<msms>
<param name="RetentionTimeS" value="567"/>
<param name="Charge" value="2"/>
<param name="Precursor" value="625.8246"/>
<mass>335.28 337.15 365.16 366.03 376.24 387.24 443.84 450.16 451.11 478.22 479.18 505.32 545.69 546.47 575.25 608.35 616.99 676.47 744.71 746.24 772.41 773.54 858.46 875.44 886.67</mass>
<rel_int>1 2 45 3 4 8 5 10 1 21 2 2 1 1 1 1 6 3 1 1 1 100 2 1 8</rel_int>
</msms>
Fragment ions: 376.24: y1 +K[+229.1629]; 505.32: y2 +E; 676.47: y4 +GN; 773.54: y5 +P; 387.24: y5 2+; 886.67: y6 +L; 443.84: y6 2+; 365.16: b3 +C[+57.0215]GF; 478.22: b4 +L; 575.25: b5 +P; 875.44: b8 +GNE; 858.46: b8-NH3; 337.15: a3; 450.16: a4; 616.99: parent-H2O 2+; 366.03: b3 iso1; 479.18: b4 iso1
Shortlist:
  C[+57.0215]GFLPGNEK[+229.1629]	99%
PTMs: carbamidomethylation on C1 and a TMT 6/10/11-plex tag on K9 | Calculated monoisotopic mass: 1249.6328 Da | Precursor error: +1.5 ppm | Backbone bonds with an ion: 5 of 8 | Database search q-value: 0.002 | Source protein: Proteasome activator complex subunit 2 (PSME2, Q9UL46) | Protein positions: 91-99 | Taxon: Homo sapiens | Observed mass: 1249.635 Da | Stretches of unproven order: C1-F3, G6-N7

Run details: Taxonomy: Homo sapiens. Conditions of this sample: material: cell line lysate. Proteolysis was carried out with trypsin. MS instrument: Orbitrap Fusion | fragmentation: CID. Fragment m/z values are accurate only to about 0.5.